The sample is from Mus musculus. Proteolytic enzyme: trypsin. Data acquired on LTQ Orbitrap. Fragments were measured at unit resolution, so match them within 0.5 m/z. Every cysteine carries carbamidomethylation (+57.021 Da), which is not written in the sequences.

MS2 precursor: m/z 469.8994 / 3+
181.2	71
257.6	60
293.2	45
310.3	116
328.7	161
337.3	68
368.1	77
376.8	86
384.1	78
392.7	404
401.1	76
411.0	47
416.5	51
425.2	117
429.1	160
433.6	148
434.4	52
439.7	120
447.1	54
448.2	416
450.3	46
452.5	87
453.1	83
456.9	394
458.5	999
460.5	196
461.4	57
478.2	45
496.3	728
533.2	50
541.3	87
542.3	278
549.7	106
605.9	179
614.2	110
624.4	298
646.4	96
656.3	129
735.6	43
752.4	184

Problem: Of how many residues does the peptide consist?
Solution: Residues: 10.

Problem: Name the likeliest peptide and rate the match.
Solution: HYQINQQWER(+6), probability 99%

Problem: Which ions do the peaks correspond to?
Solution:
496.3 → y3
392.7 → b6++
456.9 → b7++
624.4 → y4
542.3 → b4
752.4 → y5
328.7 → b5++
429.1 → b3
433.6 → y6++
656.3 → b5
310.3 → y2
614.2 → b9++
549.7 → b8++
376.8 → y5++
181.2 → y1
478.2 → y3-H2O
293.2 → y2-NH3

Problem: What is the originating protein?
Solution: Fibronectin (Fn1, P11276), residues 59 to 68.